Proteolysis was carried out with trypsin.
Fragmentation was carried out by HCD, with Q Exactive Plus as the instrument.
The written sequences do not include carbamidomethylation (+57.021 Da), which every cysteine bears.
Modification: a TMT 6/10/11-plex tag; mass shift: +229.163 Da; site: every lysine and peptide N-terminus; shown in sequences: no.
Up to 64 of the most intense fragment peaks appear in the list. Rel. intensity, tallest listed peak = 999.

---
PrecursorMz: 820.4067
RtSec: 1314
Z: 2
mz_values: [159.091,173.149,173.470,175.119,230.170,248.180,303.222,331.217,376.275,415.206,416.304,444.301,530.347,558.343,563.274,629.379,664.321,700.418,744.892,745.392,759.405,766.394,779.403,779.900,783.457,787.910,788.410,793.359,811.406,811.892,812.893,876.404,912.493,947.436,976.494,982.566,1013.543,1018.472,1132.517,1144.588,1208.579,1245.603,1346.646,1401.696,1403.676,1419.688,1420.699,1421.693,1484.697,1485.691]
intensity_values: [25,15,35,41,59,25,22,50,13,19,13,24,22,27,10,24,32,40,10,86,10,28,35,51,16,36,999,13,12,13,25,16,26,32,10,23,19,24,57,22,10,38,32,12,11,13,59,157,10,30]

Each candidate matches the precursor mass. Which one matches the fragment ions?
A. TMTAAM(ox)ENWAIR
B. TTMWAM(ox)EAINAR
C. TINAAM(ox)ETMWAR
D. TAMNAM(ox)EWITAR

Pick C, TINAAM(ox)ETMWAR. Matched b and y ions per candidate: 3 for A, 3 for B, 11 for C and 2 for D.

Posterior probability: 0.99
Peak labels:
- 788.410: precursor-CH4SO 2+
- 230.170: cleaved tag
- 1132.517: y10-CH4SO
- 331.217: b1
- 175.119: y1
- 700.418: b5
- 1245.603: y11-CH4SO
- 947.436: y8-CH4SO
- 664.321: y5
- 558.343: b3
- 912.493: b7-CH4SO
- 159.091: W immonium
- 1018.472: y9-CH4SO
- 629.379: b4
- 444.301: b2
- 1144.588: b9-CH4SO
- 303.222: a1
- 530.347: a3
- 415.206: y3-NH3
- 1013.543: b8-CH4SO
- 876.404: y7-CH4SO
- 783.457: b6-CH4SO
- 811.892: precursor-NH3 2+
- 793.359: y6
- 416.304: a2
- 811.406: precursor-H2O 2+
- 1401.696: b11-CH4SO
- 976.494: b7
- 1208.579: b9
- 563.274: y4